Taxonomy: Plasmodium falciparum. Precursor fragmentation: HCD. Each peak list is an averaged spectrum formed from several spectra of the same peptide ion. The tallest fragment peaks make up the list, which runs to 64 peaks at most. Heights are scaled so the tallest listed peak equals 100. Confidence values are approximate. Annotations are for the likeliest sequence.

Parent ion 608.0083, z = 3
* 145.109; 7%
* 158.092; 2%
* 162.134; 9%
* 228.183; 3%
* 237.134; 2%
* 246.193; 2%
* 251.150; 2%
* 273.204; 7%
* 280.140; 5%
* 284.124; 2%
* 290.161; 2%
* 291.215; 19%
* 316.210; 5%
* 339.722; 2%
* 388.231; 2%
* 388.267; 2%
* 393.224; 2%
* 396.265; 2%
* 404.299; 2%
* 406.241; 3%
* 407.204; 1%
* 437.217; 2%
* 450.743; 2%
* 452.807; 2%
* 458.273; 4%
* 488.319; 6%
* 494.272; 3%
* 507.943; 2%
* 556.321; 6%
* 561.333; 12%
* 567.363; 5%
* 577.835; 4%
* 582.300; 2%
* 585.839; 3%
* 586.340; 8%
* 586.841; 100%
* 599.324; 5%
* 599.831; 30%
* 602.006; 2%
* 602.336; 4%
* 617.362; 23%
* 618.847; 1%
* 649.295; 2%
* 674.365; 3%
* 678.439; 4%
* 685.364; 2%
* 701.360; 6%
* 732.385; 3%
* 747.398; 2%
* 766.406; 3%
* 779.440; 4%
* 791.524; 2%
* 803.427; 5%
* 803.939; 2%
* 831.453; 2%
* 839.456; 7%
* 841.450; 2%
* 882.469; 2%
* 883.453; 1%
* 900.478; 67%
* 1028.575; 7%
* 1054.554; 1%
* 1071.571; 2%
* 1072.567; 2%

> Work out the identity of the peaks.
145.109 (intact tag); 273.204 (y1-H2O); 291.215 (y1); 339.722 (y3^2); 388.231 (y2-H2O); 396.265 (y4^2); 406.241 (y2); 452.807 (y5^2); 458.273 (b3); 561.333 (y7^2); 602.006 (precursor-H2O^3); 602.336 (precursor-NH3^3); 618.847 (y8^2); 674.365 (y9-NH3^2); 678.439 (y3); 701.360 (b5); 747.398 (y10^2); 766.406 (b11^2); 791.524 (y4); 803.939 (y11^2)

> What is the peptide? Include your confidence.
(+144.10)-ALEQDGC(+57.02)LLK(+144.10)DK(+144.10)
Probability correct: 0.99
Not ruled out: none

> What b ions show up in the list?
b3, b5 and b11.

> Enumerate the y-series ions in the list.
y1, y2, y3, y4, y5, y7, y8, y10 and y11.

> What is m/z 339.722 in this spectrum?
m/z: 339.722 | Ion: y3^2 | Description: the last 3 residues (KDK), charge 2+